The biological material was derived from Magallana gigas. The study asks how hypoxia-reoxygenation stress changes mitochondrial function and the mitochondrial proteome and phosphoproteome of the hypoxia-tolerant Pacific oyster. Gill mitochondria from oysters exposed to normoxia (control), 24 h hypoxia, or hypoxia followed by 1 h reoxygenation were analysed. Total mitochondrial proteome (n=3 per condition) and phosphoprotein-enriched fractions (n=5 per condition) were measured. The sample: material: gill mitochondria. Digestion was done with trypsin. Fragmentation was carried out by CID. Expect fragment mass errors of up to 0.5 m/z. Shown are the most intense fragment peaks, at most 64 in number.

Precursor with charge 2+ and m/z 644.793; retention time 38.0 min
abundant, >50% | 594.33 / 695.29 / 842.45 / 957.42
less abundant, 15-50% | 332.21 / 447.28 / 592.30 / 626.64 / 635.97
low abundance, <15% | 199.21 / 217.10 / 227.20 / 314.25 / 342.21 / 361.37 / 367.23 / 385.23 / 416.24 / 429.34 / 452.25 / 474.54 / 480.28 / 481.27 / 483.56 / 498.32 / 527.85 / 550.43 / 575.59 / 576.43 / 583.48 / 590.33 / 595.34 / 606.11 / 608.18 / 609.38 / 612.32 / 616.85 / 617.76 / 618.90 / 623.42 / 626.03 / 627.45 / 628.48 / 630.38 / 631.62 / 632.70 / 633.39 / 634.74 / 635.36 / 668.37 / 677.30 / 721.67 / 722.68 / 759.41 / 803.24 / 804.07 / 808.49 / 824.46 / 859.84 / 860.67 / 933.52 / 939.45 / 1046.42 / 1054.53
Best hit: HTQNITFDPES (very high, 99%)
Modifications: none
Formula: C55H81N15O21
Explained intensity: 72%
Bonds covered: 7 of 10
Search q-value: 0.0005
Neutral mass: 1287.571 Da
Ions assigned:
y2-H2O: 217.10
y3-H2O: 314.25
y3: 332.21
b3: 367.23
y4: 447.28
b4: 481.27
b10(2+): 592.30
y5 or b5: 594.33
prec-H2O(2+): 635.97
y6: 695.29
y7: 808.49
b7-H2O: 824.46
b7: 842.45
b8-H2O: 939.45
b8: 957.42
b9: 1054.53